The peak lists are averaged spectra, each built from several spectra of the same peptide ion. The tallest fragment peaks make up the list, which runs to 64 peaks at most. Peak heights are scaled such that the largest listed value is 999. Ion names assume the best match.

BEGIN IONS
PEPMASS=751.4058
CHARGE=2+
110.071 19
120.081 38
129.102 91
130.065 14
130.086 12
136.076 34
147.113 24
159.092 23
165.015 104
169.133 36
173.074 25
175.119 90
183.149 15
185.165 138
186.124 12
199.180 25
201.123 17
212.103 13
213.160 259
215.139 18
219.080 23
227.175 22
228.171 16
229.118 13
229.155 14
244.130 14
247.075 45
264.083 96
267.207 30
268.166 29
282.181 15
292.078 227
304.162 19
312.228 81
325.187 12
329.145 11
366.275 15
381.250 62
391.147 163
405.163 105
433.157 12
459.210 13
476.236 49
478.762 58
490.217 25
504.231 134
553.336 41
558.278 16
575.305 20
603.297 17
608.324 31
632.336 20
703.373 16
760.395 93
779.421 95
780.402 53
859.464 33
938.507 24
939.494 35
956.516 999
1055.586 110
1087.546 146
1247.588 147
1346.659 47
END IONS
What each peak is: y1 at 175.119; a2 at 185.165; int(VE-28) at 201.123; b2 at 213.160; int(VE) at 229.118; y2 at 304.162; b3 at 312.228; int(PVGA) at 325.187; y9(2+) at 478.762; y5 at 632.336; y6 at 703.373; y7 at 760.395; y8 at 859.464; y9-18 at 938.507; y9-17 at 939.494; y9 at 956.516; y10 at 1055.586
Call: VLVC(diox)VPVGATQVER
Probability correct: 99%
Mods: dioxidation on C4
Matched intensity: 47%
Backbone bonds with an ion: 10 of 13
Protein match: Cell shape-determining protein MreB (mreB, P0A9X4)
Protein positions: 110-123
Taxon: Escherichia coli

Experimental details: Sample organism: Escherichia coli. Fragmentation was carried out by HCD.